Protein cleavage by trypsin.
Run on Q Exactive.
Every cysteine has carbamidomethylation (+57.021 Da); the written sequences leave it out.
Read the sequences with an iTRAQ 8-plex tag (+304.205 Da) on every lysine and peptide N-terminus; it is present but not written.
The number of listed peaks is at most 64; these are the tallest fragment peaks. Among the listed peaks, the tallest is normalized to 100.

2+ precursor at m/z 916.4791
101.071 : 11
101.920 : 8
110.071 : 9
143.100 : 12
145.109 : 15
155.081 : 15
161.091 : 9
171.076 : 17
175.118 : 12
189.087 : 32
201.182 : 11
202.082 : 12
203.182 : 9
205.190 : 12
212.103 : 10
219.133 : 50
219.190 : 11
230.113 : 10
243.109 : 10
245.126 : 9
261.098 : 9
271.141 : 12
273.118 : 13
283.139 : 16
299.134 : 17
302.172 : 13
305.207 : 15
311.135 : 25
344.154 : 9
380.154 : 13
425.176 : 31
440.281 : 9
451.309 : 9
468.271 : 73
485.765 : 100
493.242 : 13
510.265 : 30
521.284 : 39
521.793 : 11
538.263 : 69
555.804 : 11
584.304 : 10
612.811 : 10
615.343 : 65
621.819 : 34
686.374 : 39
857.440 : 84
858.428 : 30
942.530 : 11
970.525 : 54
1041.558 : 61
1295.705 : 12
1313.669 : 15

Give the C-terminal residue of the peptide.
L/I, that is, leucine or isoleucine.

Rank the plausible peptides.
YFAGNLASGGAAGATSL
Estimated probability: 0.99

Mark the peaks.
y2 at 219.13 | b1 at 468.27 | b2 at 615.34 | b3 at 686.37 | b5 at 857.44 | b6 at 970.53 | b7 at 1041.56 | b11 at 1313.67 | y3-H2O at 302.17 | a1 at 440.28 | a6 at 942.53 | int. SGG at 202.08 | int. GAT-H2O at 212.10 | int. GAT at 230.11 | int. AGN at 243.11 | int. ASGG at 273.12

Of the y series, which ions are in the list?
y2.

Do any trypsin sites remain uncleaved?
There are none.